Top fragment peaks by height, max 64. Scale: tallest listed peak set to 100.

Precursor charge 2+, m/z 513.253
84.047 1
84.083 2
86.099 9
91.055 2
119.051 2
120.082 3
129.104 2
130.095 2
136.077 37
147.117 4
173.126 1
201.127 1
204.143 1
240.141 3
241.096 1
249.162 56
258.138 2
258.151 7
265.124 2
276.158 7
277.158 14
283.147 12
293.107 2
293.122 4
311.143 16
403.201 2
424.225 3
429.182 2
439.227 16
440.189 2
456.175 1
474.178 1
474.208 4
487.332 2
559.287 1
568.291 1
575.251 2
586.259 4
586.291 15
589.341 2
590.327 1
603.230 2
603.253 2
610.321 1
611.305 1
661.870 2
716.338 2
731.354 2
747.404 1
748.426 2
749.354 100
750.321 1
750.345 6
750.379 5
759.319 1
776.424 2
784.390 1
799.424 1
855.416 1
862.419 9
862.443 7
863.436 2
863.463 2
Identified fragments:
147.117: y1+
276.158: y2+
439.227: y3+
586.291: y4+
749.354: y5+
862.443: y6+
277.158: b2+
750.345: b5+
129.104: y1-H2O+
258.151: y2-H2O+
568.291: y4-H2O+
731.354: y5-H2O+
249.162: a2+
283.147: int YF-CO
311.143: int YF
424.225: int IYF
440.189: int FYE
474.208: int YFY
603.253: int YFYE
84.047: E-H2O immonium
84.083: K-NH3 immonium
86.099: L/I immonium
120.082: F immonium
136.077: Y immonium
Rank 1: YIYFYEK
ID confidence: secure
Runners-up: none close
Formula: C53H68N8O13; Backbone bonds with an ion: 6 of 6; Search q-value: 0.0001; Protein match: Vacuolar protein sorting-associated protein 35 (VPS35, Q96QK1); Taxon: Homo sapiens; Order taken from the database: none

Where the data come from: The sample under study is from Homo sapiens. Proteolysis was carried out with trypsin. Spectrometer: TripleTOF 5600.